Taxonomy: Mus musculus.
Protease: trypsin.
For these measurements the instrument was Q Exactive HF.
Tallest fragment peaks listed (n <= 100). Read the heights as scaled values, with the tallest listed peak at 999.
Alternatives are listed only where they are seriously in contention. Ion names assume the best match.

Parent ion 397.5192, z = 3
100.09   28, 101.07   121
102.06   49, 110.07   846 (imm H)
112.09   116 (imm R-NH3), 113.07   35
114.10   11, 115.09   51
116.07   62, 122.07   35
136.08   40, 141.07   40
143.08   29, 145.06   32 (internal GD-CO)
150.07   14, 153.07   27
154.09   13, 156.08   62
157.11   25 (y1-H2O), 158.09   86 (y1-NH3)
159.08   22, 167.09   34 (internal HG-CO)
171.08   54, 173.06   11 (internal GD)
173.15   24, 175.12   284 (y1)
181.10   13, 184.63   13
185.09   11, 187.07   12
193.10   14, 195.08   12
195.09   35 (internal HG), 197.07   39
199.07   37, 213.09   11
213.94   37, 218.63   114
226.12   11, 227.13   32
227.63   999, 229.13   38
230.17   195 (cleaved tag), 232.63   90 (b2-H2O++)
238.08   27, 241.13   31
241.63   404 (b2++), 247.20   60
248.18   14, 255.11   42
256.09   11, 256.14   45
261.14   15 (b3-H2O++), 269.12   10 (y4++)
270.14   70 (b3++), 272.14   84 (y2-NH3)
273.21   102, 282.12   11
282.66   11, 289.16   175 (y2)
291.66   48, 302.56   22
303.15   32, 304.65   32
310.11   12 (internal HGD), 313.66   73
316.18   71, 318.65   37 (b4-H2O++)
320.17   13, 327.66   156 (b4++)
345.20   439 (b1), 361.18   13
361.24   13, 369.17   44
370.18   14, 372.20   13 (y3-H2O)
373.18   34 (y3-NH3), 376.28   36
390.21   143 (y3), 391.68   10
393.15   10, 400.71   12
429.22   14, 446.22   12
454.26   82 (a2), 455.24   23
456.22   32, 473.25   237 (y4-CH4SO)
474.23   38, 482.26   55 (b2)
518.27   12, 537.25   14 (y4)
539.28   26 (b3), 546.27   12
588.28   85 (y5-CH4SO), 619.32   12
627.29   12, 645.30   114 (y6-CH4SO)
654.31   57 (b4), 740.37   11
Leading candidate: (tmt)-DHGDM(ox)TNR 99%
Mods: a TMT 6/10/11-plex tag on the N-terminus and oxidation on M5
Chemical formula: C43[13C]4H76N15[15N]O18S
Precursor error: +0.8 ppm
Share of listed intensity explained: 57%
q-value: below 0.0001
Protein match: Pre-mRNA-processing-splicing factor 8 (Prpf8, Q99PV0)
Location: 72-79
Neutral mass: 1189.536 Da